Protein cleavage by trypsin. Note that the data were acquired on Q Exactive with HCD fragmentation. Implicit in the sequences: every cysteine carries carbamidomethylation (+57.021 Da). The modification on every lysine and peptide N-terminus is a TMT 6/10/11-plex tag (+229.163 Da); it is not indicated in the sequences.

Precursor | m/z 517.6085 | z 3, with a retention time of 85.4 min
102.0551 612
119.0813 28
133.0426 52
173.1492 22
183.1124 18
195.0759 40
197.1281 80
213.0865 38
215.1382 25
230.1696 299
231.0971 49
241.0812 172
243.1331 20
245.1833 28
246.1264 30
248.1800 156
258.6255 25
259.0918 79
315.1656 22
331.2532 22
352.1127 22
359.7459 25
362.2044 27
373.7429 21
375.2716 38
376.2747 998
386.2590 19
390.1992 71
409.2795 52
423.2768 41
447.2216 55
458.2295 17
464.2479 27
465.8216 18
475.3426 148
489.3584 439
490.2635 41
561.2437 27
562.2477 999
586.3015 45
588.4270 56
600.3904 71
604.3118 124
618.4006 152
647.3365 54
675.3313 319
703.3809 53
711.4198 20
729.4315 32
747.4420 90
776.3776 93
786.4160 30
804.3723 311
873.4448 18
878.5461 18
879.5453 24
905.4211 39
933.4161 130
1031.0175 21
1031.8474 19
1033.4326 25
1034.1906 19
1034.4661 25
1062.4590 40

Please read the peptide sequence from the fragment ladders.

The precursor m/z of 517.6085 at charge 3+ translates to a neutral mass of 1549.804 Da.

Start at 19.018 (water plus a proton) and follow the y series from the C-terminus:
y1 376.2747: +357.2569 = K(+229.16)
y2 489.3584: +113.0837 = L/I
y3 618.4006: +129.0422 = E
y4 747.4420: +129.0414 = E
MH+ exceeds the last y ion by 803.37, corresponding to a gap (residues unknown)

b series | from N-terminus | start H+ (1.007):
b1 390.1992: +389.1919 = C(+57.02) with the terminal +229.16
b2 447.2216: +57.0224 = G
b3 562.2477: +115.0261 = D
b4 675.3313: +113.0836 = L/I
b5 804.3723: +129.0410 = E
b6 933.4161: +129.0438 = E
b7 1062.4590: +129.0429 = E
Last b -> MH+ - H2O (whole peptide): 470.34 = a gap, perhaps K(+229.16) + L/I

The matching peptide is CGDLEEELK; 1549.806 Da is its calculated mass. The mass differences alone cannot distinguish L from I.

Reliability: 99%
Fragment annotation: 102.06 = imm E, 133.04 = imm C(cam), 215.14 = int(LE-28), 230.17 = whole tag, 231.10 = int(EE-28), 241.08 = int(EE-18), 243.13 = int(LE), 245.18 = y2^2+, 259.09 = int(EE), 362.20 = a1, 376.27 = y1, 390.20 = b1, 447.22 = b2, 489.36 = y2, 562.25 = b3, 600.39 = y3-18, 618.40 = y3, 647.34 = a4, 675.33 = b4, 729.43 = y4-18, 747.44 = y4, 776.38 = a5, 804.37 = b5, 905.42 = a6, 933.42 = b6, 1034.47 = a7, 1062.46 = b7